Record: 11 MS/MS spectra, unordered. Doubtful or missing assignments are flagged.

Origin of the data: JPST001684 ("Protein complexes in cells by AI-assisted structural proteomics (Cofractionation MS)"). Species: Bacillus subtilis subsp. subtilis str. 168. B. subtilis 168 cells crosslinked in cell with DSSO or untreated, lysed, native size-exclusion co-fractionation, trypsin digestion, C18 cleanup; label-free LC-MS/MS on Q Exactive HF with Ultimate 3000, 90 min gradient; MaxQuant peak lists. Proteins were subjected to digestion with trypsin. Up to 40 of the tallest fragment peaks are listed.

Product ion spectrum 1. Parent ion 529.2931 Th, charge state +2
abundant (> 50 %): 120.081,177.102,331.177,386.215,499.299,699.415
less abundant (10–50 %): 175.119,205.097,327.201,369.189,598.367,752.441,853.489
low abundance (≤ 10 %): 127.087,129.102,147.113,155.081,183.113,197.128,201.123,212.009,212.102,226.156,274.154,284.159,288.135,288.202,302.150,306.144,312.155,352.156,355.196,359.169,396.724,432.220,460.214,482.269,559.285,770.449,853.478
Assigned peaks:
175.12	y1+ +R
386.22	y3+ +PN
499.30	y4+ +I
598.37	y5+ +V
699.42	y6+ +T
770.45	y7+ +A
853.49	y8+ +T(-h2o)
205.10	b2+ +GF
288.14	b3+ +T(-h2o)
359.17	b4+ +A
460.21	b5+ +T
559.29	b6+ +V
369.19	y3-NH3+
482.27	y4-NH3+
752.44	y7-H2O+
177.10	a2+
331.18	a4+
127.09	internal-T(-h2o)A-CO
155.08	internal-T(-h2o)A
183.11	internal-TV-H2O
201.12	internal-TV
212.10	internal-PN
302.15	internal-FT(-h2o)A
355.20	internal-T(-h2o)ATV
120.08	immonium F
Candidate sequences:
1. GFT(-h2o)ATVIPNR	weak, 60%

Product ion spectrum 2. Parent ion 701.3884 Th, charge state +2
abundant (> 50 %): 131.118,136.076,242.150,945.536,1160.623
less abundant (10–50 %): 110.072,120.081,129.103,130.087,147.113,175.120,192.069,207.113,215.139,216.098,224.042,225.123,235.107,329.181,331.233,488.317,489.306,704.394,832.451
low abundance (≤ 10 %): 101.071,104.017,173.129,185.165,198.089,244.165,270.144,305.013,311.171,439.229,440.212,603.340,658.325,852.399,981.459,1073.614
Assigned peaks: no assignments
Candidate sequences: unidentified

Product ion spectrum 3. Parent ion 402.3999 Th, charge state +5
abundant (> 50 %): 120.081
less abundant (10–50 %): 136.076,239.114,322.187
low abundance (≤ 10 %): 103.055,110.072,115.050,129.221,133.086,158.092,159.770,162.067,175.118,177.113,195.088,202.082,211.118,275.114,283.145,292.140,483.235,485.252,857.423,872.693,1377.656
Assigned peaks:
175.12	y1+ +R
322.19	y2+ +F
485.25	y3+ +Y
857.42	y6+ +PQF
1377.66	y10+
239.11	b2+ +HT
483.24	b4+ +PF
158.09	y1-NH3+
211.12	a2+
202.08	internal-SN
110.07	immonium H
120.08	immonium F
136.08	immonium Y
Candidate sequences:
1. HTPFFSNYRPQFYFR isolated at M+1	very strong, 98%
Elemental formula: C98H127N25O22 | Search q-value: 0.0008

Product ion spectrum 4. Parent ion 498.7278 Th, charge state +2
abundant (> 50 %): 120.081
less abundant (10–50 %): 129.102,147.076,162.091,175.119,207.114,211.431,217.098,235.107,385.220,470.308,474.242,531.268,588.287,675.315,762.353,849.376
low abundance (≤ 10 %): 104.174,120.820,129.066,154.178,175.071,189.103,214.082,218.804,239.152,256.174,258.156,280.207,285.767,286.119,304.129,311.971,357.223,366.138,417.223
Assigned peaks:
417.22	y5+
474.24	y6+ +G
531.27	y7+ +G
588.29	y8+ +G
675.32	y9+ +S
762.35	y10+ +S
849.38	y11+ +S
235.11	b2+ +FS
217.10	b2-H2O+
304.13	b3-H2O+
207.11	a2+
147.08	internal-SS-CO
175.07	internal-SS
120.08	immonium F
Candidate sequences:
1. FSSSGGGGGGGR(me)	weak, 40%

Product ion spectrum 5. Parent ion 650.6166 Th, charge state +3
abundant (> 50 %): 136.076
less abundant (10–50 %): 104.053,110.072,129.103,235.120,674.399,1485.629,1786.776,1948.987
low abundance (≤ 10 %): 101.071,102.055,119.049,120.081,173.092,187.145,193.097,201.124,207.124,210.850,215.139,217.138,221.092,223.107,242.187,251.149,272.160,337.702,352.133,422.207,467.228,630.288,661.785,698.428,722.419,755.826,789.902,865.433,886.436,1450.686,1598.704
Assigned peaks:
422.21	y4+
661.79	y12++
1485.63	y13+ +Y
1598.70	y14+ +I
1786.78	y16+ +GM
221.09	b2+ +YG
352.13	b3+ +M
129.10	y1-H2O+
193.10	a2+
102.06	immonium E
104.05	immonium M
136.08	immonium Y
Candidate sequences:
1. YGMIYVDRDNEGN(deam)GSMK	moderate, 80%
2. YGMIYVDRDN(deam)EGNGSMK	very weak, 10%

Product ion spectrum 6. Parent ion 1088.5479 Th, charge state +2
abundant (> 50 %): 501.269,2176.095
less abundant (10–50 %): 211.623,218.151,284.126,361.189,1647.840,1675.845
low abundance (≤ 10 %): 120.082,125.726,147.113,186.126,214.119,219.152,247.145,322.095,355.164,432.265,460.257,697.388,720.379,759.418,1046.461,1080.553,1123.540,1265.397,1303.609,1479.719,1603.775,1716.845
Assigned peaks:
147.11	y1+ +K
218.15	y2+ +A
501.27	y5+ +PAD
697.39	y7+ +PV
1603.78	y15+
1716.85	y16+ +L
247.15	b2+ +VF
361.19	b3+ +N
460.26	b4+ +V
759.42	b7+ +LGE
1123.54	b10+ +NID(na)
1479.72	b13+ +LNE
1675.85	b15+ +PV
219.15	a2+
432.27	a4+
1647.84	a15+
2176.10	precursor+
186.13	internal-NV-CO
214.12	internal-NV
284.13	internal-PAD
355.16	internal-PADA
120.08	immonium F
Candidate sequences:
1. VFNVLGENIDLNEPVPADAK with a sodium ion in place of a proton (+21.982 Da) (unlocalised)	strong, 90%

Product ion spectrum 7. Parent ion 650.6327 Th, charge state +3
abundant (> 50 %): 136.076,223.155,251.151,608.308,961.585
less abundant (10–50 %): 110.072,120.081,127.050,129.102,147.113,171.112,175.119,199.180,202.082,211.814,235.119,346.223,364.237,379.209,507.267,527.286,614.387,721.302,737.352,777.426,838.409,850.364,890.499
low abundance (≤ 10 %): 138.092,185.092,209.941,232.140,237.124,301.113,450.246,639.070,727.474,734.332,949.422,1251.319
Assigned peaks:
175.12	y1+ +R
232.14	y2+ +G
379.21	y3+ +F
450.25	y4+ +A
507.27	y5+ +G
737.35	y7+ +ET
838.41	y8+ +T
721.30	b7+
949.42	b9+ +EV
120.08	immonium F
136.08	immonium Y
Candidate sequences:
1. GNPTVEVEVYTETGAFGR + an aluminium ion in place of three protons (+23.958 Da) (site open)	strong, 90%

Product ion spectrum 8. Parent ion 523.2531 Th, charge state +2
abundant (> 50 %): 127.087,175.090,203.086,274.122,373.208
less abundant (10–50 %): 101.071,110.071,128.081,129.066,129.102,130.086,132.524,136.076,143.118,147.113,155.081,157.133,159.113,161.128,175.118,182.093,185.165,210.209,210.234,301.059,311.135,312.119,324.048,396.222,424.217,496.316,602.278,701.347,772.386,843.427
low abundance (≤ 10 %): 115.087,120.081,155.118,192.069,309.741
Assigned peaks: no assignments
Candidate sequences: no reliable match

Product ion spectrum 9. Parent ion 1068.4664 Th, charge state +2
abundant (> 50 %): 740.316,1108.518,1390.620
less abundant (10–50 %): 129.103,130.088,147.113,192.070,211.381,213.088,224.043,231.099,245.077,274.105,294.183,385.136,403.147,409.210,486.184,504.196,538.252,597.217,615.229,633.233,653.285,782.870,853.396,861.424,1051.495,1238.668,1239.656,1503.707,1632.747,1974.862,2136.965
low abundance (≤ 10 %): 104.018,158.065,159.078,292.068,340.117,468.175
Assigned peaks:
147.11	y1+ +K
294.18	y2+ +F
409.21	y3+ +D
538.25	y4+ +E
653.29	y5+ +D
740.32	y6+ +S
853.40	y7+ +I
1051.50	y9+ +PT
1108.52	y10+ +G
1390.62	y13+ +N(-nh3)GQ
1503.71	y14+ +I
1632.75	y15+ +E
159.08	b2+ +TG
274.11	b3+ +D
403.15	b4+ +E
504.20	b5+ +T
633.23	b6+ +E
129.10	y1-H2O+
130.09	y1-NH3+
385.14	b4-H2O+
486.18	b5-H2O+
615.23	b6-H2O+
213.09	internal-ET-H2O
231.10	internal-ET
245.08	internal-DE
Candidate sequences:
1. TGDETEIN(-nh3)GQGPTISDEDFK	weak, 60%
2. TGDETEINGQ(-nh3)GPTISDEDFK	very weak, 10%

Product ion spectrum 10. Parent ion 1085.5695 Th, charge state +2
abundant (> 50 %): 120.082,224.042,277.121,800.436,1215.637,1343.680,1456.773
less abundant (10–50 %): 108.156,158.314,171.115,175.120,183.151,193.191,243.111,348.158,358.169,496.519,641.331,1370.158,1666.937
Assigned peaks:
175.12	y1+ +R
800.44	y7+
1215.64	y11+
1343.68	y12+ +Q
1456.77	y13+ +L
1666.94	y15+ +PI
277.12	b2+ +FE
348.16	b3+ +A
171.12	internal-AV
120.08	immonium F
Candidate sequences:
1. FEAVGPILQGLNMPVNDLSR	strong, 90%
Elemental formula: C96H156N26O29S | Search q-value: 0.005

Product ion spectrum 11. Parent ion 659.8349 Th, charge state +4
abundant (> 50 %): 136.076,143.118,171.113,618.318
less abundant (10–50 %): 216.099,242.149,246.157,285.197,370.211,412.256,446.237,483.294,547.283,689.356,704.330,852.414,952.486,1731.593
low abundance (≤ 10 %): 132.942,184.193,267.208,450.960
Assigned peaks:
246.16	y2+ +AR
446.24	y4+ +AE
547.28	y5+ +T
618.32	y6+ +A
689.36	y7+ +A
852.41	y8+ +Y
171.11	b2+ +AV
242.15	b3+ +A
143.12	a2+
136.08	immonium Y
Candidate sequences:
1. AVAVGITGVQ(deam)VDGM(ox)DALAVYAATAEAR	moderate, 75%
2. AVAVGITGVQVDGM(ox)DALAVYAATAEAR isolated at M+1	very weak, 15%